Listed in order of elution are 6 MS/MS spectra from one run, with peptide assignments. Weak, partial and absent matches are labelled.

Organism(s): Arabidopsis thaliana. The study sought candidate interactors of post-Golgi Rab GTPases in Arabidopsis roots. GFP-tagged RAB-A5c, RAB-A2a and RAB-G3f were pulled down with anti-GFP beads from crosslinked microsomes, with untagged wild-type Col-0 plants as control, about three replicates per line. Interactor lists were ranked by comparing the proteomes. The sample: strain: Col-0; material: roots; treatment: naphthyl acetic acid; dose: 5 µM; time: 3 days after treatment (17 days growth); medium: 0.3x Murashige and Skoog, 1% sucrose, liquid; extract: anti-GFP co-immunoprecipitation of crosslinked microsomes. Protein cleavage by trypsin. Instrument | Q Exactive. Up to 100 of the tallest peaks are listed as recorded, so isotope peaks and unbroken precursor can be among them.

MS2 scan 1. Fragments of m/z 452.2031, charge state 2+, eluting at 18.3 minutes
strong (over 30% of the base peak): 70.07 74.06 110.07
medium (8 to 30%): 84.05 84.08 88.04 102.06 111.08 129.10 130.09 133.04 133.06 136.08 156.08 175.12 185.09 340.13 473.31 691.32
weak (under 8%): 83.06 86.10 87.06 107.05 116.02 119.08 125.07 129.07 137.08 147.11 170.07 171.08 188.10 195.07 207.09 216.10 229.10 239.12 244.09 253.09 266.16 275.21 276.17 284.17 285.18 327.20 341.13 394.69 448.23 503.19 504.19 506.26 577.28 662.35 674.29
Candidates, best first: not identified

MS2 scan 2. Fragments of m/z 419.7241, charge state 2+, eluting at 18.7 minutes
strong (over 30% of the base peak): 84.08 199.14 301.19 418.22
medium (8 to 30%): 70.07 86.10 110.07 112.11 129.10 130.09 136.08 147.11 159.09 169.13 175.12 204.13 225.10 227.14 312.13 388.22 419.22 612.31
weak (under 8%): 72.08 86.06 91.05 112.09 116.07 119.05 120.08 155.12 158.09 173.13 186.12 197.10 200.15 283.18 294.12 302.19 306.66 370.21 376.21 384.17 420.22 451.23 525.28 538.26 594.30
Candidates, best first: no peptide assigned

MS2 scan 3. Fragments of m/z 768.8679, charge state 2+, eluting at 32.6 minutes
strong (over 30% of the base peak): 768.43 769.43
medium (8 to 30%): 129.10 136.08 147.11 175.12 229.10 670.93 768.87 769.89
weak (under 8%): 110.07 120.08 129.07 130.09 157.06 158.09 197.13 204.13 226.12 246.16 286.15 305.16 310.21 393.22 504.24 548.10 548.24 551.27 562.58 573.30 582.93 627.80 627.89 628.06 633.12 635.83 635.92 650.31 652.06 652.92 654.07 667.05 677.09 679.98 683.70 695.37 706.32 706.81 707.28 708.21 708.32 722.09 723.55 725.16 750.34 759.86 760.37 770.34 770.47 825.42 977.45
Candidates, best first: unidentified

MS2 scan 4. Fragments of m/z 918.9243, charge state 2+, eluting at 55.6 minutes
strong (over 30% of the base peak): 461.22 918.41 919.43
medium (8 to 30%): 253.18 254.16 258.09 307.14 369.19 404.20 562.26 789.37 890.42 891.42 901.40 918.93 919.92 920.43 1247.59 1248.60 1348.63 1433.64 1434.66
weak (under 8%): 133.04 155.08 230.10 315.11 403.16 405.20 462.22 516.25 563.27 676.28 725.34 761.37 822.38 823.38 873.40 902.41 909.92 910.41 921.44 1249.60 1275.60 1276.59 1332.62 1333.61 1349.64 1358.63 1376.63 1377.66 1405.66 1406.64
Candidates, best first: unidentified

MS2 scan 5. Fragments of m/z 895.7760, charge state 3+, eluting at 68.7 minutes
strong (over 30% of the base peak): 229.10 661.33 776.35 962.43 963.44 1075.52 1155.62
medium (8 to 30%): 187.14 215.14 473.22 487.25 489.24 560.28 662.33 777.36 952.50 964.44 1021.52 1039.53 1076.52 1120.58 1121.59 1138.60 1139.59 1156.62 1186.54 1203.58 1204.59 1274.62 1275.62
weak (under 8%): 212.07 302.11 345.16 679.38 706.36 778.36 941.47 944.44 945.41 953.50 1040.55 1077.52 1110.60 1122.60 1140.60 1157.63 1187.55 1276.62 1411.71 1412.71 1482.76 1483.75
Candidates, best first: unidentified

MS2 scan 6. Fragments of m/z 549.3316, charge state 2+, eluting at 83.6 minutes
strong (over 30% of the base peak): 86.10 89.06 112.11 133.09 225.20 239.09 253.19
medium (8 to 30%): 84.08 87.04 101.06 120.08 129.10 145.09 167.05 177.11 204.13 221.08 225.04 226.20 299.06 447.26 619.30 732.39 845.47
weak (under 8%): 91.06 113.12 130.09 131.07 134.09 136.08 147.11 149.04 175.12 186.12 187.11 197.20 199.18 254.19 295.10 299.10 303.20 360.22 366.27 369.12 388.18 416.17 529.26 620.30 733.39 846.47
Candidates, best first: unidentified